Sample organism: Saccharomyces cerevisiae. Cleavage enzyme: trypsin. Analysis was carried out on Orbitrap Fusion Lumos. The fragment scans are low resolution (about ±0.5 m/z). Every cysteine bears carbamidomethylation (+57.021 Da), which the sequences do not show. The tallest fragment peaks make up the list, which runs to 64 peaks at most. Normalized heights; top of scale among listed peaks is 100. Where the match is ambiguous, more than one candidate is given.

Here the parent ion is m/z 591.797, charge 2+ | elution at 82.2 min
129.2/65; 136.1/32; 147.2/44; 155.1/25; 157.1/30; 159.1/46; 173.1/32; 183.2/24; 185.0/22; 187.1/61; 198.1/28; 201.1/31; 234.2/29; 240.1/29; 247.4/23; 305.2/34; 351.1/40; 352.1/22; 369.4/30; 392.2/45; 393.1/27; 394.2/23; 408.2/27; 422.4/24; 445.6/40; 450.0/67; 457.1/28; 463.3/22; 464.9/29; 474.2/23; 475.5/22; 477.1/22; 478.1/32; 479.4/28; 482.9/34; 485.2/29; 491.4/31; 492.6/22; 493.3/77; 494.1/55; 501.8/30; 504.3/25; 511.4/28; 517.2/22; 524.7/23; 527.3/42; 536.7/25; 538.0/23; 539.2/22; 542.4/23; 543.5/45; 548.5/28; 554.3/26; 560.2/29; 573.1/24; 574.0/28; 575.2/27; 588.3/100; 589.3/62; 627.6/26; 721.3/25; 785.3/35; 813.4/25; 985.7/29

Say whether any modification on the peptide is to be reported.
Reportable modification: yes; phosphorylation on S4.

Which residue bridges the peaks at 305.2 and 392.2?
Gap of 87.0 observed, consistent with residue mass 87.0 for serine (S).

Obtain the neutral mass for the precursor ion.
That works out to 1181.579 Da: (m/z − 1.00728) × 2.

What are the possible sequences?
1. VSLS[Phospho]QPVSASK 99%

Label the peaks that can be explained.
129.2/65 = y1-H2O; 136.1/32 = n/a; 147.2/44 = y1; 155.1/25 = n/a; 157.1/30 = n/a; 159.1/46 = a2; 173.1/32 = n/a; 183.2/24 = n/a; 185.0/22 = n/a; 187.1/61 = b2; 198.1/28 = n/a; 201.1/31 = n/a; 234.2/29 = y2; 240.1/29 = n/a; 247.4/23 = n/a; 305.2/34 = y3; 351.1/40 = n/a; 352.1/22 = n/a; 369.4/30 = n/a; 392.2/45 = y4; 393.1/27 = n/a; 394.2/23 = n/a; 408.2/27 = n/a; 422.4/24 = n/a; 445.6/40 = n/a; 450.0/67 = y9-H3PO4++; 457.1/28 = n/a; 463.3/22 = n/a; 464.9/29 = n/a; 474.2/23 = n/a; 475.5/22 = n/a; 477.1/22 = n/a; 478.1/32 = n/a; 479.4/28 = n/a; 482.9/34 = n/a; 485.2/29 = n/a; 491.4/31 = y5; 492.6/22 = n/a; 493.3/77 = y10-H3PO4++; 494.1/55 = n/a; 501.8/30 = n/a; 504.3/25 = n/a; 511.4/28 = n/a; 517.2/22 = n/a; 524.7/23 = n/a; 527.3/42 = n/a; 536.7/25 = n/a; 538.0/23 = n/a; 539.2/22 = n/a; 542.4/23 = y10++; 543.5/45 = n/a; 548.5/28 = n/a; 554.3/26 = n/a; 560.2/29 = n/a; 573.1/24 = n/a; 574.0/28 = n/a; 575.2/27 = n/a; 588.3/100 = y6; 589.3/62 = n/a; 627.6/26 = n/a; 721.3/25 = n/a; 785.3/35 = n/a; 813.4/25 = n/a; 985.7/29 = n/a